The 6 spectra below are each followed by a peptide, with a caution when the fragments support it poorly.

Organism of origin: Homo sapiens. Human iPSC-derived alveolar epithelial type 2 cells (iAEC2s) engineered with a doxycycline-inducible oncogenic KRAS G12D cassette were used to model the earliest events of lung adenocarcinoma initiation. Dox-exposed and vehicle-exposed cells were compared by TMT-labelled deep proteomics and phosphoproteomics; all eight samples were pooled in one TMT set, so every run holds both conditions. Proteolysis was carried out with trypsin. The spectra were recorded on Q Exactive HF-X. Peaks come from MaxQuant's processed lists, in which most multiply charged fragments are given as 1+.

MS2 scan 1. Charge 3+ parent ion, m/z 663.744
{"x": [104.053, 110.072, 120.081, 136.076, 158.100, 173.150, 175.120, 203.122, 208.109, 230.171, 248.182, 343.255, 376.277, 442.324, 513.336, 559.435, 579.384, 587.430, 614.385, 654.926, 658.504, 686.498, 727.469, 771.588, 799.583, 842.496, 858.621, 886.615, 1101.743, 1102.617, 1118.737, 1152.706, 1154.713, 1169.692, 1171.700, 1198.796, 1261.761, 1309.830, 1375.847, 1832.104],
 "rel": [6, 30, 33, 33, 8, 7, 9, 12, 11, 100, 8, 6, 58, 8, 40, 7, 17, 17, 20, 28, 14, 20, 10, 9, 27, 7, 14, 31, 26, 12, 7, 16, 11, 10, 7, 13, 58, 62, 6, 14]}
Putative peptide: (+229.16)-K(+229.16)VLSPYDLTHK(+229.16) isolated at M+1
Confidence in the match: 99%
Annotated peaks: imm(H) 110.072, imm(Y) 136.076, whole tag 230.171, y1 376.277, y2 513.336, a1 559.435, b1 587.430, y3 614.385, a2 658.504, b2 686.498, y4 727.469, a3 771.588, b3 799.583, y5 842.496, a4 858.621, b4 886.615, y7 1102.617, b7 1261.761

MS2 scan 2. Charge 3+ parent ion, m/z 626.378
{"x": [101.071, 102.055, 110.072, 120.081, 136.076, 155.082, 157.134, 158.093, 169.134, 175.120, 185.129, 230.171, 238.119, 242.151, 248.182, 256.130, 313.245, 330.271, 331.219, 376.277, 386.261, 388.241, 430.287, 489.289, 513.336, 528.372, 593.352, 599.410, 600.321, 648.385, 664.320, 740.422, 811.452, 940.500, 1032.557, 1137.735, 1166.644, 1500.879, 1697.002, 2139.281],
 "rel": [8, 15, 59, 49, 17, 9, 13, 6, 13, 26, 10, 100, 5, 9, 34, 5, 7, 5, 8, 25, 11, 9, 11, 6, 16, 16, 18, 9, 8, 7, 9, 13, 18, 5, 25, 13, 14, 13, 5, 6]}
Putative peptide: LAGLK(+229.16)PGTVYFVQVR
Confidence in the match: 80%
Annotated peaks: imm(Q) 101.071, imm(F) 120.081, imm(Y) 136.076, a2 157.134, y1-NH3 158.093, y1 175.120, b2 185.129, whole tag 230.171, PGT-H2O internal 238.119, b3 242.151, PGT internal 256.130, GLK(+229.16) internal 528.372, AGLK(+229.16) internal 599.410, y5 648.385, y6 811.452

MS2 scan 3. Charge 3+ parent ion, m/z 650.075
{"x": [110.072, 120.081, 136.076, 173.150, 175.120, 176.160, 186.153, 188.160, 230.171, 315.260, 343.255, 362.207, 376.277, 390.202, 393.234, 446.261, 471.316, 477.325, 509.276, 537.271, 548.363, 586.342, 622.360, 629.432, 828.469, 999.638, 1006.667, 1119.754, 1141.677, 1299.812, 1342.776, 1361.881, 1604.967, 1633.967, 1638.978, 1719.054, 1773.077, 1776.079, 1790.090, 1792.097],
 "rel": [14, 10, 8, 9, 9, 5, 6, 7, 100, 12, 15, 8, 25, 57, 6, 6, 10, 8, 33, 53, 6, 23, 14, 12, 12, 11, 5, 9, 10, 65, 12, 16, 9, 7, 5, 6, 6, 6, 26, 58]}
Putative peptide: (+229.16)-LQDLELK(+229.16)TATK(+229.16) isolated at M+1
Confidence in the match: 99%
Annotated peaks: whole tag 230.171, a1 315.260, b1 343.255, y1 376.277, b2 471.316, y2 477.325, y3 548.363, b3 586.342, b5 828.469, y5 1006.667, y6 1119.754, y8 1361.881, y10 1604.967

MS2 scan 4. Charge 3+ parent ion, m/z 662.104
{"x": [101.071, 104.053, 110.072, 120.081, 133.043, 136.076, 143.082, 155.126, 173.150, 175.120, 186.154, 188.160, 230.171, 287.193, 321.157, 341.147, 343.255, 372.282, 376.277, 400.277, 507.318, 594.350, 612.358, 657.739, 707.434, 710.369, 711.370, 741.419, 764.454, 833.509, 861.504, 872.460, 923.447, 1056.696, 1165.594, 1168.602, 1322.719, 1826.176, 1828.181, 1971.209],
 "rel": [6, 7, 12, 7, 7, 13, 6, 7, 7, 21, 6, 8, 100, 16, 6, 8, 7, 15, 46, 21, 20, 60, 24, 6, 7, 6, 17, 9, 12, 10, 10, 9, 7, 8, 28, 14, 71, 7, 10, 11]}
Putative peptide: (+229.16)-LLASTLVHSVK(+229.16)K(+229.16) isolated at M+1
Confidence in the match: 50%
Annotated peaks: imm(H) 110.072, whole tag 230.171, b1 343.255, y1 376.277, y5 1056.696

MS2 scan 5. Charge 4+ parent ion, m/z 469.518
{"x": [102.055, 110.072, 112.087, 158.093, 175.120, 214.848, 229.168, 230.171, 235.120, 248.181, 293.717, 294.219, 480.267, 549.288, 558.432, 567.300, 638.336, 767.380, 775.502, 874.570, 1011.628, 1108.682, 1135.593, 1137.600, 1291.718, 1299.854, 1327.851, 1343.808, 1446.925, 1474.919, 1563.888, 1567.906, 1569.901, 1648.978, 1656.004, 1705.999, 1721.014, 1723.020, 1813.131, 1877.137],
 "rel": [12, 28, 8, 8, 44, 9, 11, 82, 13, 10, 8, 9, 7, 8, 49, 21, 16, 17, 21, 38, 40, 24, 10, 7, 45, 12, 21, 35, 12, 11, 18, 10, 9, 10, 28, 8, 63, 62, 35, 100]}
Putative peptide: (+229.16)-YSSAEPHVSGVK(+229.16)R
Confidence in the match: 99%
Annotated peaks: imm(E) 102.055, imm(H) 110.072, imm(R-NH3) 112.087, y1-NH3 158.093, y1 175.120, whole tag 230.171, b2 480.267, b3-H2O 549.288, b3 567.300, b4 638.336, b5 767.380, y5 775.502, y6 874.570, y7 1011.628, y8 1108.682

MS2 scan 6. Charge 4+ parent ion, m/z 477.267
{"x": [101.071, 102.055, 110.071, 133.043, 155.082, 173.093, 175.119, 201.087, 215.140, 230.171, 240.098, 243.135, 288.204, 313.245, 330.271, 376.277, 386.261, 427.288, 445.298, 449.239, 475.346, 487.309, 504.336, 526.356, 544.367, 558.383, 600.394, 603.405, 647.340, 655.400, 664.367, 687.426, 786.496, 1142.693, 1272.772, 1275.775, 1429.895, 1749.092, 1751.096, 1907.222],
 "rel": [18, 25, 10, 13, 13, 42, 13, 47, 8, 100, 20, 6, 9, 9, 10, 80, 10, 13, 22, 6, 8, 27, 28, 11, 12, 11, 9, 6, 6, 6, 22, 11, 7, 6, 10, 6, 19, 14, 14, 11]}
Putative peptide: AEVSK(+229.16)LEQQC(+57.02)QK(+229.16)
Confidence in the match: 85%
Annotated peaks: imm(Q) 101.071, imm(E) 102.055, imm(C(cam)) 133.043, a2 173.093, b2 201.087, whole tag 230.171, y1 376.277, y2-NH3 487.309, y2 504.336, VSK(+229.16)-H2O internal 526.356, VSK(+229.16) internal 544.367, SK(+229.16)L internal 558.383, K(+229.16)LE internal 600.394, y3-NH3 647.340, y3 664.367, SK(+229.16)LE internal 687.426